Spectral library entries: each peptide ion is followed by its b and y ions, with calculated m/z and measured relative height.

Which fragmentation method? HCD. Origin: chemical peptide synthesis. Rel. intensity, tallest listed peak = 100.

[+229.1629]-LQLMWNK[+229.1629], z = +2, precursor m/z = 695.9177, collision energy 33
343.254 100 b1
376.276 40 y1
471.313 100 b2
490.319 60 y2
584.397 60 b3
676.398 80 y3
715.437 80 b4
807.438 80 y4
901.517 20 b5
920.523 60 y5
1048.581 60 y6

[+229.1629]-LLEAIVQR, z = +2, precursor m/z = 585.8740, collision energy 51
175.119 50 y1
303.178 8 y2
343.254 43 b1
358.208 2 y6 2+
402.246 6 y3
456.338 30 b2
515.330 3 y4
585.381 100 b3
586.367 27 y5
656.418 53 b4
715.410 3 y6
769.502 5 b5
828.494 3 y7

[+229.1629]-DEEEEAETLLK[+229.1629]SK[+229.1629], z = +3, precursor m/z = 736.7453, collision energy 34
345.197 99 b1
376.276 40 y1
410.786 30 y3 2+
463.308 100 y2
467.328 33 y4 2+
474.240 41 b2
523.871 27 y5 2+
574.394 60 y6 2+
603.282 42 b3
638.916 19 y7 2+
674.434 34 y8 2+
732.325 47 b4
738.956 19 y9 2+
803.477 22 y10 2+
820.566 45 y3
861.368 58 b5
867.998 16 y11 2+
873.464 32 b11 2+
916.980 13 b12 2+
932.405 21 b6
1046.734 7 y5
1061.447 30 b7
1147.781 8 y6
1162.495 21 b8
1275.579 13 b9
1388.663 10 b10

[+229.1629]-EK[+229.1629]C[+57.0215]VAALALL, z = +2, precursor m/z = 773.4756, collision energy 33
245.186 4 y2
523.807 13 b5 2+
559.326 44 b6 2+
615.868 63 b7 2+
651.386 100 b8 2+
707.928 24 b9 2+
1046.607 1 b5
1117.644 2 b6
1230.728 1 b7
1301.765 1 b8

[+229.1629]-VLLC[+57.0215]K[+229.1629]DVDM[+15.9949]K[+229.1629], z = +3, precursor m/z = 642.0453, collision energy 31
329.239 27 b1
376.276 9 y1
442.323 15 b2
523.311 28 y2
536.851 9 b5 2+
555.407 9 b3
594.365 84 b6 2+
605.349 4 y6 2+
638.338 7 y3
643.899 15 b7 2+
685.365 9 y7 2+
701.412 100 b8 2+
715.437 3 b4
737.406 18 y4
741.907 11 y8 2+
774.930 5 b9 2+
798.449 25 y9 2+
1187.722 2 b6
1401.818 2 b8
1548.853 1 b9

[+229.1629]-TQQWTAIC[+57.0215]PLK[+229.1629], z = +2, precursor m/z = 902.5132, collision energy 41
331.218 57 b1
376.276 100 y1
459.276 73 b2
489.360 16 y2
586.413 97 y3
587.335 88 b3
746.443 58 y4
773.414 43 b4
859.527 12 y5
874.462 59 b5
930.564 12 y6
945.499 53 b6
1031.612 10 y7
1058.583 16 b7
1217.691 3 y8
1218.614 7 b8

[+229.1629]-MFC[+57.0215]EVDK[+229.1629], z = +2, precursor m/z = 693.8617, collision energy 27
360.210 2 y4 2+
361.211 41 b1
376.276 100 y1
491.303 15 y2
508.279 19 b2
590.371 18 y3
668.310 10 b3
719.414 10 y4
797.352 15 b4
879.444 14 y5
896.421 11 b5
1011.448 43 b6
1026.513 21 y6

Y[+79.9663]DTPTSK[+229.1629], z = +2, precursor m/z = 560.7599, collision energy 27
331.208 100 y4 2+
359.064 17 b2
376.276 11 y1
381.732 30 y5 2+
460.112 30 b3
463.308 19 y2
564.355 12 y3
661.408 65 y4
762.456 3 y5

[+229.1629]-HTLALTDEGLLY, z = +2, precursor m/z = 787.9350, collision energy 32
182.081 6 y1
295.165 15 y2
367.229 6 b1
433.768 9 b6 2+
468.277 6 b2
491.282 44 b7 2+
555.803 27 b8 2+
581.361 20 b3
584.314 100 b9 2+
640.856 7 b10 2+
652.398 41 b4
765.482 54 b5
866.530 26 b6
981.557 22 b7
1110.599 10 b8
1167.621 63 b9
1280.705 24 b10

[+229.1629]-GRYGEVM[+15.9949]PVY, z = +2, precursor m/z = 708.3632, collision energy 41
182.081 11 y1
281.150 6 y2
287.192 2 b1
378.202 9 y3
396.714 100 b5 2+
443.293 7 b2
446.248 31 b6 2+
519.766 16 b7 2+
568.292 2 b8 2+
663.378 6 b4
792.420 85 b5
891.489 36 b6
1038.524 4 b7

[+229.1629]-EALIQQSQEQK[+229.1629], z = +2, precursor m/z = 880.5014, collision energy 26
359.213 45 b1
376.276 41 y1
430.250 43 b2
504.334 44 y2
543.334 86 b3
552.796 3 y7 2+
633.377 21 y3
656.418 100 b4
701.399 4 y10 2+
761.435 19 y4
784.477 49 b5
848.468 61 y5
912.535 42 b6
976.526 47 y6
999.567 17 b7
1104.585 87 y7
1127.626 12 b8
1217.669 46 y8
1256.668 31 b9
1330.753 21 y9
1384.727 18 b10
1401.790 30 y10

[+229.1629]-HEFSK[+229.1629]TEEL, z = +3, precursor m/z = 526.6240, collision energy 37
132.102 40 y1
184.118 8 b1 2+
248.639 37 b2 2+
261.145 3 y2
322.174 28 b3 2+
365.690 26 b4 2+
367.229 84 b1
468.266 10 y6 2+
496.272 96 b2
544.319 100 b5 2+
594.843 37 b6 2+
643.340 13 b3
659.364 83 b7 2+
723.885 34 b8 2+
730.372 8 b4
848.493 5 y5
935.525 11 y6